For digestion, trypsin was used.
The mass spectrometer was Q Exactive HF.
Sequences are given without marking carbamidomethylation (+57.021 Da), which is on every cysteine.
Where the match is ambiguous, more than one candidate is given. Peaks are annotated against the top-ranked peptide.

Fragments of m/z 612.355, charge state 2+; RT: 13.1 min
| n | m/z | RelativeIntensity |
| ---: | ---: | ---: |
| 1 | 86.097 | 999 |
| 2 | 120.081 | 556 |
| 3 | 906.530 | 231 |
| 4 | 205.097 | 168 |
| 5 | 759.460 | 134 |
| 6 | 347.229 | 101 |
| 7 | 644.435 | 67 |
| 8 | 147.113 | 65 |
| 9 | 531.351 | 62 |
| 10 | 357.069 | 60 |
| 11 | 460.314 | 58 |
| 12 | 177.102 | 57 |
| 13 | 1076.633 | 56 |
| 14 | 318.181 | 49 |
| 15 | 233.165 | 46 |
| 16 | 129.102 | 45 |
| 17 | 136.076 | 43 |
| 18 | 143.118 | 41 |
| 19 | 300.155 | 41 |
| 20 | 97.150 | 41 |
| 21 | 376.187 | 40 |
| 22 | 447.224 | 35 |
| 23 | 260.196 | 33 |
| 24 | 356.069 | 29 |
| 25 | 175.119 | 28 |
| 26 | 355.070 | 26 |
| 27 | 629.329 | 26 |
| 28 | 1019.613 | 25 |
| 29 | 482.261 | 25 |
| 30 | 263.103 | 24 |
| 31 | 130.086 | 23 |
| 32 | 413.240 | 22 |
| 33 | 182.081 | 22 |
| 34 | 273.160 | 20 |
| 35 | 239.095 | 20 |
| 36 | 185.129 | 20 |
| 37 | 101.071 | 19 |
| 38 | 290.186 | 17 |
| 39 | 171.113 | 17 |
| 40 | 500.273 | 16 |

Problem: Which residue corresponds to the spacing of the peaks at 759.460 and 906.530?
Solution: The spacing comes out at 147.070. That corresponds to phenylalanine (F), residue mass 147.068.

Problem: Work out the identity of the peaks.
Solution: [(147.113, "y1 +K"), (260.196, "y2 +L"), (347.229, "y3 +S"), (460.314, "y4 +L"), (531.351, "y5 +A"), (644.435, "y6 +L"), (759.460, "y7 +D"), (906.530, "y8 +F"), (1019.613, "y9 +I"), (1076.633, "y10 +G"), (205.097, "b2 +FG"), (318.181, "b3 +I"), (129.102, "y1-H2O"), (130.086, "y1-NH3"), (177.102, "a2"), (290.186, "a3"), (143.118, "internal GI-CO"), (171.113, "internal GI"), (185.129, "internal LA"), (263.103, "internal FD"), (300.155, "internal DLA"), (376.187, "internal IFD"), (413.240, "internal DLAL"), (447.224, "internal FDLA"), (86.097, "immonium L/I"), (120.081, "immonium F")]

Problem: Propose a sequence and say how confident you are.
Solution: FGIFDLALSLK (99%)

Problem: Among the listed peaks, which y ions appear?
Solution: y1, y2, y3, y4, y5, y6, y7, y8, y9 and y10.

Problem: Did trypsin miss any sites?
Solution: None were missed.

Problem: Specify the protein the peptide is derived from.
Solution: Apolipophorins (Q9U943, Locusta migratoria), residues 1839 to 1849.

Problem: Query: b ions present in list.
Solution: b2 and b3.